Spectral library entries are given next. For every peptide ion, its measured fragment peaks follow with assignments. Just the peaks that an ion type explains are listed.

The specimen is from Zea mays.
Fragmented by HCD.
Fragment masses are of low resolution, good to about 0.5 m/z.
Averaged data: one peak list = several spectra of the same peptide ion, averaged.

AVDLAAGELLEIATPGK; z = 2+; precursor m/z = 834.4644
mass=143.12 | int=30 | assignment=a2+;
mass=187.15 | int=7 | assignment=y2-NH3+;
mass=283.20 | int=14 | assignment=y3-H2O+;
mass=286.21 | int=75 | assignment=b3+;
mass=301.25 | int=100 | assignment=y3+;
mass=371.25 | int=49 | assignment=a4+;
mass=384.29 | int=9 | assignment=y4-H2O+;
mass=399.28 | int=17 | assignment=b4+;
mass=402.30 | int=46 | assignment=y4+;
mass=442.31 | int=27 | assignment=a5+;
mass=455.38 | int=13 | assignment=y5-H2O+;
mass=470.31 | int=21 | assignment=b5+;
mass=541.40 | int=10 | assignment=b6+;
mass=568.44 | int=7 | assignment=y6-H2O+;
mass=586.45 | int=15 | assignment=y6+;
mass=715.48 | int=17 | assignment=y7+;
mass=727.49 | int=12 | assignment=b8+;
mass=828.57 | int=19 | assignment=y8+;
mass=829.61 | int=10 | assignment=y8+ iso1;
mass=840.54 | int=10 | assignment=b9+;
mass=941.65 | int=15 | assignment=y9+;
mass=942.66 | int=9 | assignment=y9+ iso1;
mass=953.67 | int=5 | assignment=b10+;
mass=1070.65 | int=9 | assignment=y10+;
mass=1127.73 | int=44 | assignment=y11+;
mass=1128.71 | int=23 | assignment=y11+ iso1;
mass=1180.73 | int=8 | assignment=y12-H2O+;
mass=1198.75 | int=40 | assignment=y12+;
mass=1199.74 | int=21 | assignment=y12+ iso1;
mass=1269.78 | int=23 | assignment=y13+;
mass=1270.76 | int=15 | assignment=y13+ iso1;
mass=1497.95 | int=5 | assignment=y15+
Estimated probability: 99%

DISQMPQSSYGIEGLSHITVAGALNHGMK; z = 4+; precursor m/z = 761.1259
mass=316.25 | int=10 | assignment=b3+;
mass=472.35 | int=16 | assignment=y4+;
mass=674.84 | int=10 | assignment=y13++;
mass=718.65 | int=14 | assignment=y14++;
mass=770.50 | int=11 | assignment=y7+;
mass=803.71 | int=31 | assignment=y16++;
mass=823.45 | int=100 | assignment=y24+++;
mass=827.55 | int=40 | assignment=y8+;
mass=898.56 | int=46 | assignment=y9+;
mass=899.58 | int=21 | assignment=y9+ iso1;
mass=953.25 | int=54 | assignment=y19++;
mass=997.64 | int=22 | assignment=y10+;
mass=998.62 | int=10 | assignment=y10+ iso1;
mass=1078.34 | int=28 | assignment=y21++;
mass=1098.64 | int=65 | assignment=y11+;
mass=1099.65 | int=31 | assignment=y11+ iso1;
mass=1121.86 | int=81 | assignment=y22++;
mass=1211.73 | int=22 | assignment=y12+;
mass=1212.76 | int=11 | assignment=y12+ iso1;
mass=1234.45 | int=43 | assignment=y24++
Estimated probability: 99%

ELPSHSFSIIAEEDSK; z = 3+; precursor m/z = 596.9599
mass=217.18 | int=3 | assignment=y2-NH3+;
mass=243.15 | int=7 | assignment=b2+;
mass=331.22 | int=3 | assignment=y3-H2O+;
mass=460.29 | int=10 | assignment=y4-H2O+;
mass=478.29 | int=21 | assignment=y4+;
mass=546.37 | int=9 | assignment=b5-H2O+;
mass=556.35 | int=5 | assignment=b10++;
mass=564.42 | int=3 | assignment=b5+;
mass=589.37 | int=10 | assignment=y5-H2O+;
mass=607.35 | int=37 | assignment=y5+;
mass=633.40 | int=10 | assignment=b6-H2O+;
mass=651.42 | int=4 | assignment=b6+;
mass=678.42 | int=100 | assignment=y6+;
mass=679.43 | int=20 | assignment=y6+ iso1;
mass=725.61 | int=3 | assignment=y13++;
mass=773.83 | int=17 | assignment=y14++;
mass=780.49 | int=12 | assignment=b7-H2O+;
mass=791.47 | int=48 | assignment=y7+;
mass=867.52 | int=31 | assignment=b8-H2O+;
mass=868.49 | int=9 | assignment=b8-H2O+ iso1;
mass=885.52 | int=15 | assignment=b8+;
mass=980.55 | int=19 | assignment=b9-H2O+;
mass=981.58 | int=6 | assignment=b9-H2O+ iso1;
mass=998.59 | int=10 | assignment=b9+;
mass=1138.63 | int=7 | assignment=y10+;
mass=1225.64 | int=12 | assignment=y11+
Estimated probability: 99%